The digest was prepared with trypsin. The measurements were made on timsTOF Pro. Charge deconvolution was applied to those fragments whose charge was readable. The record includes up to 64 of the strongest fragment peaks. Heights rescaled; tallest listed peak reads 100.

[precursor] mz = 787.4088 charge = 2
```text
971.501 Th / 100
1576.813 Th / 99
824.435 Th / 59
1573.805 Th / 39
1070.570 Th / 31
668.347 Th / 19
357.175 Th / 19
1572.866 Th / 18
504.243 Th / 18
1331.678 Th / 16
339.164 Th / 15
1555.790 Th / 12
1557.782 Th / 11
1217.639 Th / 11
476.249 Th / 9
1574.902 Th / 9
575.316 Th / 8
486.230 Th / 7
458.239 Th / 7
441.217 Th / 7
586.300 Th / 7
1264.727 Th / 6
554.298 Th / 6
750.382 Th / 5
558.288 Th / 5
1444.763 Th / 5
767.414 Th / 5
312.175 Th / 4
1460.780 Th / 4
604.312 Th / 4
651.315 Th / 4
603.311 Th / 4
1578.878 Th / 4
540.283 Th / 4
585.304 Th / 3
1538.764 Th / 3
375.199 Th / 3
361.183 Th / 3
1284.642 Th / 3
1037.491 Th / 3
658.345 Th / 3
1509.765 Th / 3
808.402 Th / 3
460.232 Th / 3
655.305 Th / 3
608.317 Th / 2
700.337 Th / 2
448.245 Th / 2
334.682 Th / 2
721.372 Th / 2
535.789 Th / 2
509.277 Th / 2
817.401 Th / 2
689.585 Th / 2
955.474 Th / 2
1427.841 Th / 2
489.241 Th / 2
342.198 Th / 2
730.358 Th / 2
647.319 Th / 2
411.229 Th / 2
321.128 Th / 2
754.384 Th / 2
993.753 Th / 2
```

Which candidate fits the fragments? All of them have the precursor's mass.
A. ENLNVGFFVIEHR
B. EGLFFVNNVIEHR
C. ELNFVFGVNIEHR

Answer: C, ELNFVFGVNIEHR. Ion types: b and y; matched: 6 for A, 5 for B and 16 for C.

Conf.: confident, 99%
Fragment annotation: 312.18 y2, 339.16 b3-H2O, 357.18 b3, 361.18 int NFV, 375.20 int LNF, 441.22 y3, 476.25 a4, 486.23 b4-H2O, 504.24 b4, 535.79 y9++, 554.30 y4, 575.32 a5, 585.30 b5-H2O, 603.31 b5, 651.32 y5-NH3, 668.35 y5, 750.38 b6, 767.41 y6, 824.44 y7, 971.50 y8, 1070.57 y9, 1217.64 y10, 1331.68 y11, 1444.76 y12, 1573.81 precursor